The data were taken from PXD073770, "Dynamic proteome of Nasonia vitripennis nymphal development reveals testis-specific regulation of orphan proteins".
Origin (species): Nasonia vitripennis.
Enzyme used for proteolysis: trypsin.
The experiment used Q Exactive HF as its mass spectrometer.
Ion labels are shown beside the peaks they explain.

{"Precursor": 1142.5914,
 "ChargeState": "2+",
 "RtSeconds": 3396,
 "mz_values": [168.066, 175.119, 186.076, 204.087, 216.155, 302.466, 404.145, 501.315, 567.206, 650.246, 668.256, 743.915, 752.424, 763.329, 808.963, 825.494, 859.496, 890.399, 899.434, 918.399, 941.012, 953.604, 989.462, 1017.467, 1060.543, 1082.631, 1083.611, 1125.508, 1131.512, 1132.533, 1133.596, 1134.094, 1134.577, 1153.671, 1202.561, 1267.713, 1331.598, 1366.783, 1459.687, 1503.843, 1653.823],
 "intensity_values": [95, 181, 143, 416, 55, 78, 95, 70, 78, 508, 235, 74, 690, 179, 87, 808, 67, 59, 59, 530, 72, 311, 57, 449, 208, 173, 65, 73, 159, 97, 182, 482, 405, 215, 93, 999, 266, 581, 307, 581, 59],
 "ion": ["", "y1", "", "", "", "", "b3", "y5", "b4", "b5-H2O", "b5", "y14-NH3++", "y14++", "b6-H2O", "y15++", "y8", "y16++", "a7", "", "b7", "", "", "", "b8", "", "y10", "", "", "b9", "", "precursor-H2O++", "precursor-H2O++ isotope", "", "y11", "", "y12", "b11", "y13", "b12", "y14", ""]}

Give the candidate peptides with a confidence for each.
{"(-17.03)-QYEYTIHVNAEKPVQGAVVR": "almost certain"}

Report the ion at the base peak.
At m/z 1267.713 the ion is y12, which denotes the last 12 residues (NAEKPVQGAVVR), charge 1+.